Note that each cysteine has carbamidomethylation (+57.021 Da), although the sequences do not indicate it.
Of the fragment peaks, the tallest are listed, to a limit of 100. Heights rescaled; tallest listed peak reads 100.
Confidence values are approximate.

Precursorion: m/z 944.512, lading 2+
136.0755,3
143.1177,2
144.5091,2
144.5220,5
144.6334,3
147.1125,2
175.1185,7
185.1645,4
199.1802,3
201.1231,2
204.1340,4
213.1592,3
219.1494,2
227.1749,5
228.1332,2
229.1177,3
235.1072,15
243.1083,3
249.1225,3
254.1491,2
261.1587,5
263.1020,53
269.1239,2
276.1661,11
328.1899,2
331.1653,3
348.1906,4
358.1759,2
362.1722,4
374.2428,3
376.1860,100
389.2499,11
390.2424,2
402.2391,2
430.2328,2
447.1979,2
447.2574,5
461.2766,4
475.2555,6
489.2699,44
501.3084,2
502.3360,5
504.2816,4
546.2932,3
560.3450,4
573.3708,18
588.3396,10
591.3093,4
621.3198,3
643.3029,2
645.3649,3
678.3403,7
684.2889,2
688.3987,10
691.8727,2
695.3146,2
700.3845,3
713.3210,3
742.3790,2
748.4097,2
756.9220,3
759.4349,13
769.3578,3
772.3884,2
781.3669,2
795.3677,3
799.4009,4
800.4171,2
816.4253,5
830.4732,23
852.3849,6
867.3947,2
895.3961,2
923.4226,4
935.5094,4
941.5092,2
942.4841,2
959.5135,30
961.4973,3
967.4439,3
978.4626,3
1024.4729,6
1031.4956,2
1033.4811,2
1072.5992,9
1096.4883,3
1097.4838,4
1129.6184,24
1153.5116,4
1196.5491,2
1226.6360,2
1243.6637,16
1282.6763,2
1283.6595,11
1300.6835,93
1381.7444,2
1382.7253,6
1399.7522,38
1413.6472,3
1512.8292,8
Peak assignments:
y1	175.1185
internal LV-CO	185.1645
internal LL-CO	199.1802
internal LV	213.1592
internal LL	227.1749
a2	235.1072
internal FL	261.1587
b2	263.1020
y2	276.1661
a3	348.1906
b3-H2O	358.1759
internal FLL	374.2428
b3	376.1860
y3	389.2499
a4	461.2766
b4	489.2699
y4	502.3360
a5	560.3450
y5	573.3708
b5	588.3396
b6	645.3649
y6	688.3987
y14-NH3²⁺	691.8727
y14²⁺	700.3845
b7-NH3	742.3790
y15-NH3²⁺	748.4097
y15²⁺	756.9220
y7	759.4349
b8-NH3	799.4009
b8	816.4253
y8	830.4732
parent-H2O²⁺	935.5094
y9-H2O	941.5092
y9-NH3	942.4841
y9	959.5135
y10	1072.5992
y11	1129.6184
y12-NH3	1226.6360
y12	1243.6637
y13-H2O	1282.6763
y13-NH3	1283.6595
y13	1300.6835
y14-H2O	1381.7444
y14-NH3	1382.7253
y14	1399.7522
y15	1512.8292
Leading candidate: DFLLVGNGLEAADALITR
Est. probability: 0.99
Modified residues: none
Formula: C84H138N22O27
Calculated mass: 1887.0102 Da
Intensity explained: 80%
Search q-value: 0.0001
Neutral mass: 1887.009 Da

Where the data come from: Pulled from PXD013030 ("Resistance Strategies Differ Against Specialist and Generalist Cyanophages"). Recorded for this sample: organism: Synechococcus; treatment: uninfected. Protein digestion was performed with trypsin. Instrument: Q Exactive (fragmentation by HCD).